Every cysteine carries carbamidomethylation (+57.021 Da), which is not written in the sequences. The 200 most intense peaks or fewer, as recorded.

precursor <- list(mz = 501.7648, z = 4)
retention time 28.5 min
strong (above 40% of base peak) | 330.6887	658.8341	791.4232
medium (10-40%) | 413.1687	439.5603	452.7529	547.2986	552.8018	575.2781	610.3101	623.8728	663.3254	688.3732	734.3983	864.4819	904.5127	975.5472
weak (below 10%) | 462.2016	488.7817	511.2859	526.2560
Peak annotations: 734.40 -> y6, 791.42 -> y7 +G, 904.51 -> y8 +L, 452.75 -> y8 2+, 975.55 -> y9 +A, 552.80 -> y10 2+ +E, 610.31 -> y11 2+ +D, 658.83 -> y12 2+ +P, 439.56 -> y12 3+, 575.28 -> b5, 688.37 -> b6 +I, 511.29 -> b5-CH4SO, 413.17 -> internal PDEA, 462.20 -> internal GKM(ox)E, 526.26 -> internal PDEAL
Candidates, best first:
1. IGKM(ox)EIPDEALGCGLTRK: 90%
Mods: oxidation on M4
Formula: C84H146N24O28S2
Calculated mass: 2003.0180 Da
Intensity explained: 75%
Precursor neutral mass: 2003.030 Da
Order not fixed by the main ion series: I1-E5, C13-K18

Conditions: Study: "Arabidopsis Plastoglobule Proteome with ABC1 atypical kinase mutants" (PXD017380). The material is from Arabidopsis thaliana. Experimental condition: strain: Col-0; time: 2.5 weeks growth; medium: soil, 16 hour photoperiod. Proteins were digested with trypsin. Acquisition was done on Q Exactive.